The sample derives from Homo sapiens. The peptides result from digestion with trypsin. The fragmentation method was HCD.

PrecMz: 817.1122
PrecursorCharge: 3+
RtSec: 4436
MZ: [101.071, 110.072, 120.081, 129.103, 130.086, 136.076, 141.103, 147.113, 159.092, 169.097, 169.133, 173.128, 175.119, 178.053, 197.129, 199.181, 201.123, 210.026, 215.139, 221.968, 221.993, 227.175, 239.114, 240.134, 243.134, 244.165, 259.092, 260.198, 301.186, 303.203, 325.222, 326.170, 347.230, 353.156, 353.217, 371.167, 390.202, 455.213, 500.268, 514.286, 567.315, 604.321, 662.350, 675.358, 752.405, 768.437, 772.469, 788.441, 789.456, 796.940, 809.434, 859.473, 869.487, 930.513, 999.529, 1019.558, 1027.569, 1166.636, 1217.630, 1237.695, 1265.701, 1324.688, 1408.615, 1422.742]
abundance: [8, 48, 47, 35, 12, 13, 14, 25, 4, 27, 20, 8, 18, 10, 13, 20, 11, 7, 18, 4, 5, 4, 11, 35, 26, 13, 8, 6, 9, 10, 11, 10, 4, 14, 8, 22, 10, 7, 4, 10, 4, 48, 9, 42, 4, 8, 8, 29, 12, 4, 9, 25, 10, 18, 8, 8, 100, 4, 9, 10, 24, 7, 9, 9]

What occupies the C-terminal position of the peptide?
Arginine (R)

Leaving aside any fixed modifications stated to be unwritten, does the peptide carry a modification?
Nope.

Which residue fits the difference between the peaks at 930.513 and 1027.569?
Subtraction gives 97.056, which matches the residue mass of proline (P) (97.053).

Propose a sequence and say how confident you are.
1. LEFLHKTPVEEVPAAIAPFQGR (confident)

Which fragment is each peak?
ion	m/z
y_1 +R	175.119
y_5	604.321
y_6 +A	675.358
y_7 +I	788.441
y_8 +A	859.473
y_9 +A	930.513
y_10 +P	1027.569
y_10^2+	514.286
b_2 +LE	243.134
b_3 +F	390.202
b_6 +LHK	768.437
b_7 +T	869.487
b_11^2+	662.350
a_2	215.139
int. PA-CO	141.103
int. PA	169.097
int. PV-CO	169.133
int. PV	197.129
int. PAA	240.134
int. EE	259.092
int. PVE	326.170
int. PAAI	353.217
int. PVEE	455.213
Q immonium	101.071
H immonium	110.072
F immonium	120.081

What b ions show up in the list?
b2, b3, b6, b7 and b11.

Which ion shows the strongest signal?
m/z 1027.569: y_10, the last 10 residues (PAAIAPFQGR), charge 1+.

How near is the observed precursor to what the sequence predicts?
A theoretical m/z of 817.1128 puts the error at -0.7 ppm.